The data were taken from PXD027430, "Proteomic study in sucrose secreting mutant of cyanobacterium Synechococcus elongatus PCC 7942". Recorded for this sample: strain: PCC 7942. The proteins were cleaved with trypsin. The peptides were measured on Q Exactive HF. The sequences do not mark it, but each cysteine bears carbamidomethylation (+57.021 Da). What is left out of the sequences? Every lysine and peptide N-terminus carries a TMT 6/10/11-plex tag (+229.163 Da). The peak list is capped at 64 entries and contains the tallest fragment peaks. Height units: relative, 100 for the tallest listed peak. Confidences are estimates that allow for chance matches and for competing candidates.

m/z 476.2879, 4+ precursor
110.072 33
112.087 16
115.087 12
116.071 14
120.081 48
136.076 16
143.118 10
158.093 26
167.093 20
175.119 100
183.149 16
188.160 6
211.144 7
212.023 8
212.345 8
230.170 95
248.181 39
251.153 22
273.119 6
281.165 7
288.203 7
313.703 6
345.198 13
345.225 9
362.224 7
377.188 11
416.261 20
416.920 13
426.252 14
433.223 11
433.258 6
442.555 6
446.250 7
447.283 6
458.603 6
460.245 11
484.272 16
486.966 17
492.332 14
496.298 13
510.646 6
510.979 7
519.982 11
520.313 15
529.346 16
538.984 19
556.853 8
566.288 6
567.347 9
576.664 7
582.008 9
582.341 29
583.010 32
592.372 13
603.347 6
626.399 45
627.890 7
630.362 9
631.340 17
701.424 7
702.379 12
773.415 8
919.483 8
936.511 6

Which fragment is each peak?
175.119 = y1, 288.203 = y2, 345.225 = y3, 416.261 = y4, 529.346 = y5, 626.399 = y6, 313.703 = y6++, 492.332 = y7++, 556.853 = y8++, 592.372 = y9++, 627.890 = y10++, 701.424 = y11++, 345.198 = b1, 251.153 = b2++, 919.483 = b6, 460.245 = b6++, 426.252 = b7+++, 458.603 = b8+++, 496.298 = b9+++, 519.982 = b10+++, 538.984 = b11+++, 158.093 = y1-NH3, 484.272 = b2-NH3, 630.362 = b3-H2O, 631.340 = b3-NH3, 702.379 = b4-NH3, 773.415 = b5-NH3, 183.149 = int PL-CO, 211.144 = int PL, 446.250 = int RFAA, 112.087 = R-NH3 immonium, 120.081 = F immonium, 230.170 = intact tag, 520.313 = b10+++ iso1

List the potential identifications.
1) DRFAAEKPLAGIR | high, 99%

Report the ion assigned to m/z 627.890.
Assignment for m/z 627.890: y10++, i.e. the last 10 residues (AAEKPLAGIR), charge 2+.

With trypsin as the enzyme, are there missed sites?
Count: 1. Location: after R2.

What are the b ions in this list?
b1, b2, b6, b7, b8, b9, b10 and b11.

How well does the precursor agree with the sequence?
Referenced to the computed m/z of 476.2886, the error is -1.5 ppm.